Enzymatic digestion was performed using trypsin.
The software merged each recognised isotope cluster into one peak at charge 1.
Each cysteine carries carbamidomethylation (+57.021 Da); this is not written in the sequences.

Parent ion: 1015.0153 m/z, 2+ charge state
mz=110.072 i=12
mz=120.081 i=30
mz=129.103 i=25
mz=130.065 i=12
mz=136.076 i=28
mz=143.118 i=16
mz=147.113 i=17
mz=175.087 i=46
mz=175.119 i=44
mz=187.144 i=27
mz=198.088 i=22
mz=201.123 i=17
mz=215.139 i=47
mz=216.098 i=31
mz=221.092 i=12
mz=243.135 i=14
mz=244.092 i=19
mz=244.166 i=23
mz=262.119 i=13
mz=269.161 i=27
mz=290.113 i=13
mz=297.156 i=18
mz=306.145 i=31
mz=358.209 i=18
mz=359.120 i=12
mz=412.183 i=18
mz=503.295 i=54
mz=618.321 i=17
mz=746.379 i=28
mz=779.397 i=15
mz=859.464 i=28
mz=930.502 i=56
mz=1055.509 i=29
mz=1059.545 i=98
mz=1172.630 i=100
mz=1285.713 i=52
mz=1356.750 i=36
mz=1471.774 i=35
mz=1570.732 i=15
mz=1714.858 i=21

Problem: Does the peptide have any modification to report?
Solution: Yes, the peptide carries deamidation on N15.

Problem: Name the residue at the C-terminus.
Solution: Arginine, i.e. R.

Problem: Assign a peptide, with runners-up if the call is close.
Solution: GGTVDQDALIEALQN[Deamidated]NTIR (0.98)

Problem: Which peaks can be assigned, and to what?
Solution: 175.119 (y1), 503.295 (y4), 618.321 (y5), 746.379 (y6), 859.464 (y7), 930.502 (y8), 1059.545 (y9), 1172.630 (y10), 1285.713 (y11), 1356.750 (y12), 1471.774 (y13), 1714.858 (y15), 216.098 (b3), 198.088 (b3-18), 297.156 (b4-18), 412.183 (b5-18), 187.144 (int TI-28), 201.123 (int TV), 215.139 (int TI), 243.135 (int IE), 244.092 (int DQ), 359.120 (int DQD)

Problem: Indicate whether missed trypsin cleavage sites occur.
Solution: No missed sites.

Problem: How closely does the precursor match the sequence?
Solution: The theoretical m/z is 1015.0135, which gives an error of +1.8 ppm.